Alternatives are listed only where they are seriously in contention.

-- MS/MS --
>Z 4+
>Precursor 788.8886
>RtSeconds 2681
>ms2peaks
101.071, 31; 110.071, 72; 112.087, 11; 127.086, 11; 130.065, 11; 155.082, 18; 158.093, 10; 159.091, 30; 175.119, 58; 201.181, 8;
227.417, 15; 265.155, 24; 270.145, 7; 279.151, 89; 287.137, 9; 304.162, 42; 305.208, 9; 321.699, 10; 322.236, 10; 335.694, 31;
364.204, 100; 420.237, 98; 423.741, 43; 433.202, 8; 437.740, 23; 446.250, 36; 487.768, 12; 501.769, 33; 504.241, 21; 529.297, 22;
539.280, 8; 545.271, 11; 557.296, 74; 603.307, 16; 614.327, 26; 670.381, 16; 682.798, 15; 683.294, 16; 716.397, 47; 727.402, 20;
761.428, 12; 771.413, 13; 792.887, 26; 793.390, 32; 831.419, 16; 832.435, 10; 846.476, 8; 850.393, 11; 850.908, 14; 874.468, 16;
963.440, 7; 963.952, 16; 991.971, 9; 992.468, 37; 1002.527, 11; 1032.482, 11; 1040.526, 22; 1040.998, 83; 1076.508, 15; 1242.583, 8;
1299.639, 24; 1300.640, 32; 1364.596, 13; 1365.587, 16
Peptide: (itraq8)-DHLGFQAPGPEDREPGGAWDLVAEER
Assignment confidence: 0.99
Molecular formula: C131[13C]7H206N39[15N]O45 | Calculated mass: 3151.5266 Da | Error: -0.4 ppm | Order not fixed by the main ion series: A7-P8, P10-E11, R13-E14, P15-W19
Labelled peaks: 101.071 imm. Q | 110.071 imm. H | 112.087 imm. R-17 | 127.086 int. PG-28 | 155.082 int. PG | 158.093 y_1-17 | 159.091 imm. W | 175.119 y_1 | 270.145 b_2-18(2+) | 279.151 b_2(2+) | 287.137 y_2-17 | 304.162 y_2 | 335.694 b_3(2+) | 364.204 b_4(2+) | 420.237 b_1 | 433.202 y_3 | 437.740 b_5(2+) | 501.769 b_6(2+) | 504.241 y_4 | 529.297 a_2 | 539.280 b_2-18 | 557.296 b_2 | 603.307 y_5 | 614.327 b_9(2+) | 670.381 b_3 | 716.397 y_6 | 727.402 b_4 | 792.887 y_14(2+) | 793.390 y_14(2+) iso1 | 831.419 y_7 | 846.476 a_5 | 850.393 y_15(2+) | 874.468 b_5 | 963.440 y_17(2+) | 991.971 y_18(2+) | 1002.527 b_6 | 1299.639 y_12 | 1300.640 y_12 iso1

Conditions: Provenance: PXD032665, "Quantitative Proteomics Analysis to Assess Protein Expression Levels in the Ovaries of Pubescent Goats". Sample organism: Capra hircus. Sample details: strain: Anhui white goat; material: ovary; itraq mix: prepubertal and pubertal ovaries. Proteins were cut into peptides with trypsin. The instrument in this experiment was Q Exactive HF.